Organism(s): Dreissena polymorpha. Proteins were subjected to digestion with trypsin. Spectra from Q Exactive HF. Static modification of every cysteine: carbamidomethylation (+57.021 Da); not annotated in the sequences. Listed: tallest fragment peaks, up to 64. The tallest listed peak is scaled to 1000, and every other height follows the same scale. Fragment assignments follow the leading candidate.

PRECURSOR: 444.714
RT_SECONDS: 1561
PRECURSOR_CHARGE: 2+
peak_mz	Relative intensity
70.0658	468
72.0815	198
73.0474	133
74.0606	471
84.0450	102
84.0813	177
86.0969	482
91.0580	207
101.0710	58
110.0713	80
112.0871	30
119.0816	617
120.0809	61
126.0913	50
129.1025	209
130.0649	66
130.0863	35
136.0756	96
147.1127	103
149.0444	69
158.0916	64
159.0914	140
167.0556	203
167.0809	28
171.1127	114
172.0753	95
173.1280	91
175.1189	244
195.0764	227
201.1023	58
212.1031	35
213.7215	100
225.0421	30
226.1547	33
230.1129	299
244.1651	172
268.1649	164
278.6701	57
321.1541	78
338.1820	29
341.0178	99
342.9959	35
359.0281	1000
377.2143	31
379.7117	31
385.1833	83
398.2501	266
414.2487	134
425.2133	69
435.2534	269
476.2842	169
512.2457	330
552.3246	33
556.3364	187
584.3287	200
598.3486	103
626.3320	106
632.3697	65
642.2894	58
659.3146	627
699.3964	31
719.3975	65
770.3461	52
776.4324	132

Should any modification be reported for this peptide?
No modifications to list.

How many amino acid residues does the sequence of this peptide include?
Peptide length = 7 residues.

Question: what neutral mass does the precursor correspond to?
887.413 Da, where the mass equals 2 times (m/z − 1.00728).

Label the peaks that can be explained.
175.1189 y1 +R, 338.1820 y2 +Y, 425.2133 y3 +S, 512.2457 y4 +S, 659.3146 y5 +F, 230.1129 b2 +TQ, 158.0916 y1-NH3, 321.1541 y2-NH3, 642.2894 y5-NH3, 770.3461 y6-NH3, 385.1833 y6-H2O^2+, 212.1031 b2-H2O, 74.0606 a1, 84.0450 imm Q-NH3, 101.0710 imm Q, 112.0871 imm R-NH3, 120.0809 imm F, 136.0756 imm Y

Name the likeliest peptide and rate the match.
TQFSSYR [0.99]

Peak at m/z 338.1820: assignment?
m/z: 338.1820 | Ion: y2 | Description: the last 2 residues (YR), charge 1+

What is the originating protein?
Reticulocalbin-3 (DPMN_033886, A0A9D4M4L9), residues 233 to 239.

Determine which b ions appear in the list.
b2.